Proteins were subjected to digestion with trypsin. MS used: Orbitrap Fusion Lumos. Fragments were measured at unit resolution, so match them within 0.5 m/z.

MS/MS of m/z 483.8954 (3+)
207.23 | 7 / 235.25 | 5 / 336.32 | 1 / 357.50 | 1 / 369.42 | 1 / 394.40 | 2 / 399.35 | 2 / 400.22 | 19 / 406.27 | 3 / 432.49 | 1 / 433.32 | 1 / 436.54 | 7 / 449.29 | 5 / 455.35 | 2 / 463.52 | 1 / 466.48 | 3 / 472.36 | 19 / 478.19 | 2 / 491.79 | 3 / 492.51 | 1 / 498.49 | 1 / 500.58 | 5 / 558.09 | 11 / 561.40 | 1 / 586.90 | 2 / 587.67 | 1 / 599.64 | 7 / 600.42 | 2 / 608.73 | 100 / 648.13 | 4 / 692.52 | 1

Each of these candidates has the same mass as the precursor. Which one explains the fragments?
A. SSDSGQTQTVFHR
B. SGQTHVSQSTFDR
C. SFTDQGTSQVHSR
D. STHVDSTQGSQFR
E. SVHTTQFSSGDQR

C

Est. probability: 0.99
Annotation:
ion	m/z
a2	207.23
b2	235.25
y11-H2O(3+)	400.22
y11(3+)	406.27
y8(2+)	436.54
p-H2O(3+)	478.19
y9(2+)	500.58
y10(2+)	558.09
y11(2+)	608.73